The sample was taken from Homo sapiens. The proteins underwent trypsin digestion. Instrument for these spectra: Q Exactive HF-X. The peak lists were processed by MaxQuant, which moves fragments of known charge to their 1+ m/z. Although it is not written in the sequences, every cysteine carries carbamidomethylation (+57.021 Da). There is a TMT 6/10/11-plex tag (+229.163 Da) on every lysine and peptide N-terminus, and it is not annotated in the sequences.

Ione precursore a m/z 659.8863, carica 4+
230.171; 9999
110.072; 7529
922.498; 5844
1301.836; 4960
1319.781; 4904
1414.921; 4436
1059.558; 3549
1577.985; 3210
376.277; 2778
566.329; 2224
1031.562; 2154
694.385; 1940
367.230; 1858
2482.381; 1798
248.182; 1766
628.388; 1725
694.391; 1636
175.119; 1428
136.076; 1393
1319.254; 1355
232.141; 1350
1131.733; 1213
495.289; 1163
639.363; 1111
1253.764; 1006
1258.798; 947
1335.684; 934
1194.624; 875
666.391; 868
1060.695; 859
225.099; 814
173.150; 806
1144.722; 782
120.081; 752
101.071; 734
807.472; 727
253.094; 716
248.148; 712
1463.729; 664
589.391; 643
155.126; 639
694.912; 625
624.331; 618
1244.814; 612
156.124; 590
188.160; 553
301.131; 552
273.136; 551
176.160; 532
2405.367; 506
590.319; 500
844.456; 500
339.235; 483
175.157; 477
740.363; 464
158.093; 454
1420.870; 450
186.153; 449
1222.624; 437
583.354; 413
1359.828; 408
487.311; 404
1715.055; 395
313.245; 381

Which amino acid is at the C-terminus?
K = lysine.

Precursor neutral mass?
Evaluating 4 × (m/z − 1.00728) gives 2635.516 Da.

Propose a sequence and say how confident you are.
HQAQIDHYLGLANKNVK, probability 99%

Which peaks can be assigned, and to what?
* 376.277 = y1
* 589.391 = y3
* 1060.695 = y5
* 1131.733 = y6
* 1244.814 = y7
* 1301.836 = y8
* 1414.921 = y9
* 1577.985 = y10
* 1715.055 = y11
* 367.230 = b1
* 495.289 = b2
* 248.148 = b2++
* 566.329 = b3
* 694.385 = b4
* 807.472 = b5
* 922.498 = b6
* 1059.558 = b7
* 1222.624 = b8
* 339.235 = a1
* 666.391 = a4
* 1031.562 = a7
* 1194.624 = a8
* 225.099 = DH-CO internal
* 253.094 = DH internal
* 273.136 = HY-CO internal
* 301.131 = HY internal
* 101.071 = immonium Q
* 110.072 = immonium H
* 136.076 = immonium Y
* 230.171 = whole tag

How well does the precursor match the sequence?
Referenced to the computed m/z of 659.8864, the error is -0.2 ppm.

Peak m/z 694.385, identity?
m/z: 694.385 | Ion: b4 | Description: the first 4 residues (HQAQ), charge 1+